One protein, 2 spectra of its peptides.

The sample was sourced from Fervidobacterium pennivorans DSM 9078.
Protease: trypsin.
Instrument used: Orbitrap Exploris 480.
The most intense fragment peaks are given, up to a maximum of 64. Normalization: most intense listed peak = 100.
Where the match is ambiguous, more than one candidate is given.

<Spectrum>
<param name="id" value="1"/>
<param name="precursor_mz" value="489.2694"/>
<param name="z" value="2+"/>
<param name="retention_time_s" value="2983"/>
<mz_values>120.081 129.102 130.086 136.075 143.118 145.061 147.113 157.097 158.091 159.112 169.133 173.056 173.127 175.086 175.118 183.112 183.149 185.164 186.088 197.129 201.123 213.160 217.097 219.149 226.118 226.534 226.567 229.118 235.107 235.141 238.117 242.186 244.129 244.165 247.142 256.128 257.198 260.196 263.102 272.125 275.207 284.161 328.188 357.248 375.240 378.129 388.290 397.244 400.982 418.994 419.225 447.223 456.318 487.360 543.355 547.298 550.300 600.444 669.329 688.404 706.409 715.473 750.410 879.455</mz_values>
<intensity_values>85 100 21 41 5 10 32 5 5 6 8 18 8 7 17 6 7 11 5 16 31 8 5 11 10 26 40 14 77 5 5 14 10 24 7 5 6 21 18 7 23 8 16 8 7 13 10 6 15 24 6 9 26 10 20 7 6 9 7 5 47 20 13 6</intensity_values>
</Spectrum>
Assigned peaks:
  129.102 y1-H2O
  706.409 y6
  136.075 imm(Y)
  147.113 y1
  456.318 y4
  130.086 y1-NH3
  260.196 y2
  543.355 y5
  173.056 b2
  242.186 y2-H2O
  244.129 a3
  145.061 a2
  447.223 internal VYSP
  284.161 internal SPV
  272.125 b3
  397.244 internal SPVL
  688.404 y6-H2O
Best candidate: DGVYSPVLK
Estimated confidence: 99%

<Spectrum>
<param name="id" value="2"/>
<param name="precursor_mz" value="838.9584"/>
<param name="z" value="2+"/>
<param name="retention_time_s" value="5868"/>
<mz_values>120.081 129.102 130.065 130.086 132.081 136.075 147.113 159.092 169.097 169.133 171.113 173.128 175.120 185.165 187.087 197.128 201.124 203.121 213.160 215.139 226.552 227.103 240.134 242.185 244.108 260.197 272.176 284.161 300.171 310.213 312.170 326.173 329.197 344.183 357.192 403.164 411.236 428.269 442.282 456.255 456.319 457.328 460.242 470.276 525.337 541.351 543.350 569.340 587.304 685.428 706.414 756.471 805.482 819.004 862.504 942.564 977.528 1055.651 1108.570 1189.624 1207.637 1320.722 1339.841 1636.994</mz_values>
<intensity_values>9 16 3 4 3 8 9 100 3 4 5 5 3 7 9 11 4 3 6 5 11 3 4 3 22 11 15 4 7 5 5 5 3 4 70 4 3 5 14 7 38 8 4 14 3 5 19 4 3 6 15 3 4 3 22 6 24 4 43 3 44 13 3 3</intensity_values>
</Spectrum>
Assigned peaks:
  159.092 imm(W)
  357.192 b3
  1207.637 y11
  1108.570 y10
  456.319 y4
  977.528 y9
  244.108 internal GW
  862.504 y8
  543.350 y5
  129.102 y1-H2O
  272.176 internal WI-CO
  706.414 y6
  470.276 b4
  442.282 a4
  1320.722 y12
  197.128 internal PV
  260.197 y2
  147.113 y1
  136.075 imm(Y)
  300.171 internal WI
  185.165 internal IV-CO
  213.160 internal IV
  171.113 b2
  310.213 internal PVL
  541.351 a5
  569.340 b5
  130.086 y1-NH3
  169.133 internal PV-CO
  403.164 internal VMDG
  805.482 y7
  284.161 internal SPV
  329.197 a3
  1189.624 y11-H2O
  242.185 y2-H2O
  525.337 y5-H2O
Best candidate: IGWIVMDGVYSPVLK
Estimated confidence: 99%

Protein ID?
DNA-directed RNA polymerase subunit alpha (rpoA, H9UD69).

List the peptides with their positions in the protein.
IGWIVMDGVYSPVLK (166-180), DGVYSPVLK (172-180).

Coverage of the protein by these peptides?
15/328 residues (5%).